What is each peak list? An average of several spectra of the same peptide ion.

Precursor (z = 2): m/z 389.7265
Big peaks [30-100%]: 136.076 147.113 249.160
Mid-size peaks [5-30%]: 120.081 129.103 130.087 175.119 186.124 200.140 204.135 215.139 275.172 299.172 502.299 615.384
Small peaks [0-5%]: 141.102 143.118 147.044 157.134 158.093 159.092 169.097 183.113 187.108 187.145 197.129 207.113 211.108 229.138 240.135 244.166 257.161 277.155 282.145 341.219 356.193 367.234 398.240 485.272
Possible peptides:
- YLNLAGK [0.99]
Formula: C36H59N9O10
Theoretical neutral mass: 777.4385 Da
Matched intensity: 81%
Cleavages seen: 5 of 6
Stretches of unproven order: N3-L4
Assigned peaks:
- y1-H2O+, 129.103
- y1-NH3+, 130.087
- Y immonium, 136.076
- y1+, 147.113
- y2-H2O+, 186.124
- y2-NH3+, 187.108
- y2+, 204.135
- a2+, 249.160
- y3-H2O+, 257.161
- y3+, 275.172
- b2+, 277.155
- internal NLA, 299.172
- internal LNL, 341.219
- internal NLAG, 356.193
- y5-NH3+, 485.272
- y5+, 502.299
- y6+, 615.384

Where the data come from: Sample from Escherichia coli. MS/MS fragmentation: HCD.